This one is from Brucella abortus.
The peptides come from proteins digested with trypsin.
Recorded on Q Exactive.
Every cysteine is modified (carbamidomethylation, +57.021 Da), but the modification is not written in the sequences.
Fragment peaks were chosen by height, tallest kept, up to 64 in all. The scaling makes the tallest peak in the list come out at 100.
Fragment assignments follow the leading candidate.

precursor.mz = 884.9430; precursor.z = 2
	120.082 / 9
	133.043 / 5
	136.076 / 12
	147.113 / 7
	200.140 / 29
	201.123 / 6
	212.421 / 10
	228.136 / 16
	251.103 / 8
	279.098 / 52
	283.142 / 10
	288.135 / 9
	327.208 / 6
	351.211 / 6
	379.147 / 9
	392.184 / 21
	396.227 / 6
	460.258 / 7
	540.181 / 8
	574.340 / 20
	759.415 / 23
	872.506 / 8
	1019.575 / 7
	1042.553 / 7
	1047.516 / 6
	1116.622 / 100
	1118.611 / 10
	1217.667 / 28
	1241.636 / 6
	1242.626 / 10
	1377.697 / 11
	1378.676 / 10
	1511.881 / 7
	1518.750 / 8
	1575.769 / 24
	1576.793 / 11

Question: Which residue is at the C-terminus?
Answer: Lysine, written K.

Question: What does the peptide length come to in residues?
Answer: Residue count: 14.

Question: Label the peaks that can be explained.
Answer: [(147.113, "y1 +K"), (574.340, "y4 +WQL"), (759.415, "y6 +NA"), (872.506, "y7 +I"), (1019.575, "y8 +F"), (1116.622, "y9 +P"), (1217.667, "y10 +T"), (1377.697, "y11 +C"), (279.098, "b2 +YD"), (392.184, "b3 +I"), (251.103, "a2"), (200.140, "int. IN-CO"), (228.136, "int. IN"), (120.082, "immonium F"), (133.043, "immonium C(cam)"), (136.076, "immonium Y")]

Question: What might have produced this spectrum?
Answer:
* YDICTPFINAWQLK, confident, 99%

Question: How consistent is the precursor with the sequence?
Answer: Calculation gives m/z 884.9400, hence an error of +3.4 ppm.

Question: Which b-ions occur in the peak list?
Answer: b2 and b3.

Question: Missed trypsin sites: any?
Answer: None were missed.